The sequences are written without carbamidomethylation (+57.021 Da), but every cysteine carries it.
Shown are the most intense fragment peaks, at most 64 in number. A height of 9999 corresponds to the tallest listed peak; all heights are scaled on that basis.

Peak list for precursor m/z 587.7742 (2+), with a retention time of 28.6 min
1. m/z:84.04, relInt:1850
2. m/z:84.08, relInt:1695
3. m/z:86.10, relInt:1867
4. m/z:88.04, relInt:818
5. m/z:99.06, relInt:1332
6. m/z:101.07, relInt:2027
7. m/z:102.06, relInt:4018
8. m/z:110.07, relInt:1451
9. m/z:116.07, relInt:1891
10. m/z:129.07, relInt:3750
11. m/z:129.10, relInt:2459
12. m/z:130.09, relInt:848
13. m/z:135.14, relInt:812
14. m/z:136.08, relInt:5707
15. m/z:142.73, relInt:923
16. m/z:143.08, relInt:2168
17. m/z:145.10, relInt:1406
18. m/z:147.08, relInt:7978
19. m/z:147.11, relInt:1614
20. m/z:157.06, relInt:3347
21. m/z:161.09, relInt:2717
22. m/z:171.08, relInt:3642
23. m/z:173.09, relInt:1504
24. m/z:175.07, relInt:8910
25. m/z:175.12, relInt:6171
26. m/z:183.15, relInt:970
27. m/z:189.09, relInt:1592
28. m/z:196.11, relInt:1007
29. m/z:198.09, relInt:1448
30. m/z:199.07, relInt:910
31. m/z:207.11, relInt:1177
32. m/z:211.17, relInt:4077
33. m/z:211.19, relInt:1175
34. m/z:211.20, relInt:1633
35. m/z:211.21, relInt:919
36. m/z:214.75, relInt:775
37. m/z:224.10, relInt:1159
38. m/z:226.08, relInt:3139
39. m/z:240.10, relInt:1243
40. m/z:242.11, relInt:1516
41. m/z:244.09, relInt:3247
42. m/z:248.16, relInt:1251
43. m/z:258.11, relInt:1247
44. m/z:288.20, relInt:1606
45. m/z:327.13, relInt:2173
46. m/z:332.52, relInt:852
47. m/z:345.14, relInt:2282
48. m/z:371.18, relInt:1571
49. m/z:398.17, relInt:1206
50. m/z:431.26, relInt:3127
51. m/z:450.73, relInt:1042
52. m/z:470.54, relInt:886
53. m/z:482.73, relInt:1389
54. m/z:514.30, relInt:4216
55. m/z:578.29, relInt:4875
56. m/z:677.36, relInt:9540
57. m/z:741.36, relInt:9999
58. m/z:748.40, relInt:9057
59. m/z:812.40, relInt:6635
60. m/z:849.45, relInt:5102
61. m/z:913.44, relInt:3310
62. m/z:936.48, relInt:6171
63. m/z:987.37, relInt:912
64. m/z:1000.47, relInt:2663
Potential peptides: {"SSSATYM(ox)E(me)LR": "70%", "SSSTAYM(ox)E(me)LR": "20%"}
These differ by one swap of neighbours.
Precursor neutral mass: 1173.534 Da
Assigned peaks under the best match:
- 86.10: immonium L/I
- 136.08: immonium Y
- 147.08: a2
- 157.06: b2-H2O
- 175.07: b2
- 175.12: y1
- 244.09: b3-H2O
- 288.20: y2
- 371.18: y5²⁺
- 431.26: y3
- 514.30: y4-CH4SO
- 578.29: y4
- 677.36: y5-CH4SO
- 741.36: y5
- 849.45: y7-CH4SO
- 913.44: y7
- 936.48: y8-CH4SO
- 1000.47: y8

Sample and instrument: Organism(s): Homo sapiens. The peptides result from digestion with trypsin. Setup: Q Exactive HF, HCD.